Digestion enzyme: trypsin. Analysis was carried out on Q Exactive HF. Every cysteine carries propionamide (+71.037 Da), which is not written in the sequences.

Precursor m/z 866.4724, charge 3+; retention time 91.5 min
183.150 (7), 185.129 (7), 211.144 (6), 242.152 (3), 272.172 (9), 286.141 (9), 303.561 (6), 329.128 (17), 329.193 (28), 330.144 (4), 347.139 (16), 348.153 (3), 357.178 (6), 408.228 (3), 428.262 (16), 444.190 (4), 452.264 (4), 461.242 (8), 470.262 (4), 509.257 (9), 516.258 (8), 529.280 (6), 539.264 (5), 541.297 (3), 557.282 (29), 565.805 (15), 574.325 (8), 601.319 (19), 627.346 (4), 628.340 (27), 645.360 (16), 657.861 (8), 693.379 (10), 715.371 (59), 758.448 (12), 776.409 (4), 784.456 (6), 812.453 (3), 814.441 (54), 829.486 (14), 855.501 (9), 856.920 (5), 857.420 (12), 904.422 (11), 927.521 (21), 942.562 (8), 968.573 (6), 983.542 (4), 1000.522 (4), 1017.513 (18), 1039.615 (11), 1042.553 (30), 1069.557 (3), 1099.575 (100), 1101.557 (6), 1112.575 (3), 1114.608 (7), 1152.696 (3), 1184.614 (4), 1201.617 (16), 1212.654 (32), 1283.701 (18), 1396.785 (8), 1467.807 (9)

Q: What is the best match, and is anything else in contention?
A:
  MSQPIPSYLIALAIGDLVSAEVGPR 99%

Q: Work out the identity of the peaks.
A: y2 (272.172) | y3 (329.193) | y4 (428.262) | y6 (628.340) | y7 (715.371) | y8 (814.441) | y9 (927.521) | y10 (1042.553) | y11 (1099.575) | y12 (1212.654) | y13 (1283.701) | y14 (1396.785) | y15 (1467.807) | b3 (347.139) | b4 (444.190) | b5 (557.282) | b8 (904.422) | b9 (1017.513) | b11 (1201.617) | b3-H2O (329.128) | b5-H2O (539.264) | b10-H2O (1112.575) | b11-NH3 (1184.614) | a5 (529.280) | internal PI-CO (183.150) | internal IA (185.129) | internal PI (211.144) | internal AIG (242.152) | internal IGD (286.141) | internal PSY-H2O (330.144) | internal PSY (348.153) | internal AIGD (357.178) | internal IPSY (461.242) | internal PSYLI (574.325) | internal PSYLIA (645.360)

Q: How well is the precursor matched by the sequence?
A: The calculated value is m/z 866.4718, and the resulting error is +0.7 ppm.

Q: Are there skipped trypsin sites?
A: It has none.

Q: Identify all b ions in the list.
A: b3, b4, b5, b8, b9 and b11.

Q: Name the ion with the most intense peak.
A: Peak at m/z 1099.575, assigned y11: the last 11 residues (GDLVSAEVGPR), charge 1+.